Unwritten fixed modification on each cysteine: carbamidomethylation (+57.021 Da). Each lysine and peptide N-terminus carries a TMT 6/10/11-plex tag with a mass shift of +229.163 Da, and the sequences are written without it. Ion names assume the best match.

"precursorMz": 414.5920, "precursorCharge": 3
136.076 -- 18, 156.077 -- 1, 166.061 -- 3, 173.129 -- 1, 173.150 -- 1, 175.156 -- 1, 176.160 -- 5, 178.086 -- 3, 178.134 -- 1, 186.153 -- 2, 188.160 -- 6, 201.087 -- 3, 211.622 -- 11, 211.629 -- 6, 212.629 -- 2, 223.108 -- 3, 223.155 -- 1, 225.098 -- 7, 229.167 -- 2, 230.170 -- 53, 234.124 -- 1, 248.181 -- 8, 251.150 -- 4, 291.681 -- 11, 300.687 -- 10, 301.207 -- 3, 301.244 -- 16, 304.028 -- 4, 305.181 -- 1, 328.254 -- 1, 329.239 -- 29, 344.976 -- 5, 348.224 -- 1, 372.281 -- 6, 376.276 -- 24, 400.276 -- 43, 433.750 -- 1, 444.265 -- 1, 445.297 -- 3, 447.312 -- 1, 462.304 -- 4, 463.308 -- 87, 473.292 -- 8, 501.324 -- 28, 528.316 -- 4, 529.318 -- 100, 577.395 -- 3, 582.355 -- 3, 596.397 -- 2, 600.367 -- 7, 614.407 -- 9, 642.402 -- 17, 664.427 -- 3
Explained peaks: y1 +K (376.276); y2 +S (463.308); y3 +H (600.367); y3^2 (300.687); y6^3 +AEL (305.181); b1 +V (329.239); b2 +A (400.276); b3 +E (529.318); b4 +L (642.402); b6^2 +HS (433.750); y2-H2O (445.297); y2-H2O^2 (223.155); y3-H2O (582.355); y3-H2O^2 (291.681); y4-H2O^2 (348.224); a1 (301.244); a2 (372.281); a3 (501.324); a4 (614.407); int. AE (201.087); int. HS (225.098); int. LH (251.150); whole tag (230.170)
Rank 1: VAELHSK [99%]
Precursor error: -0.3 ppm | Cleavages seen: 6 of 6 | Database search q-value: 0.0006 | Order taken from the database: none

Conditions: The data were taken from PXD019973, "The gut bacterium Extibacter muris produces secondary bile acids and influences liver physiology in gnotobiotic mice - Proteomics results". The sample derives from Mus musculus. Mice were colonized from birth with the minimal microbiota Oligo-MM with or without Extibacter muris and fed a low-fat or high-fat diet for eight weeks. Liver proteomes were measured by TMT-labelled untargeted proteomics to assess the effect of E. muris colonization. Sample details: material: liver. The proteins were cleaved with trypsin. Tandem mass spectra were obtained on Q Exactive HF.